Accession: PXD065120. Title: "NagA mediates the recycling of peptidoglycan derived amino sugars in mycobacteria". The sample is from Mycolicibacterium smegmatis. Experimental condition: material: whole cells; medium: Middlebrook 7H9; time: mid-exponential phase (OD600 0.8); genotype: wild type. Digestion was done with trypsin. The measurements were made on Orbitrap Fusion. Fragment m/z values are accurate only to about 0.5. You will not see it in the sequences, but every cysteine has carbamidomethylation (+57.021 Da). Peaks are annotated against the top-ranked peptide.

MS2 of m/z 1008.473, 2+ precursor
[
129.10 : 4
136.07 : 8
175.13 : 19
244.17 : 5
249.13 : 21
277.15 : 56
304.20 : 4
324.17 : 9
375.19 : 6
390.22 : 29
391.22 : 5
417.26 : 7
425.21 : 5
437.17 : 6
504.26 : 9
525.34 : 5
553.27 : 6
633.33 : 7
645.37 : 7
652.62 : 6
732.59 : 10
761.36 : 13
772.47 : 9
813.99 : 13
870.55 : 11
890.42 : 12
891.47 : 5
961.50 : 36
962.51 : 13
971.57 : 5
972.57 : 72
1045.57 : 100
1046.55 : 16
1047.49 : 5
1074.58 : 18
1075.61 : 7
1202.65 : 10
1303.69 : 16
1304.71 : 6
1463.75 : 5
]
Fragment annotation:
y1: 175.13
y2: 304.20
y3: 375.19
y4: 504.26
y5: 633.33
y6: 761.36
y7: 890.42
y8: 961.50
y9: 1074.58
y10: 1202.65
y11: 1303.69
y11^2: 652.62
y12: 1463.75
y12^2: 732.59
y13^2: 813.99
y14^2: 870.55
b2: 277.15
b3: 390.22
b4: 553.27
a2: 249.13
a4: 525.34
Imm-Y: 136.07
b3 13C: 391.22
y7 13C: 891.47
y8 13C: 962.51
y9 13C: 1075.61
y11 13C: 1304.71
Proposed peptide: FELYCTQIAEKEEAER [0.99]
Calculated monoisotopic mass: 2014.9306 Da | Share of listed intensity explained: 59% | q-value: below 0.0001 | From protein: Fatty acid synthase (MSMEI_4637, I7GCU8) | Residues: 258-273 | Protein's organism: Mycolicibacterium smegmatis | Residues the ladder does not order: F1-E2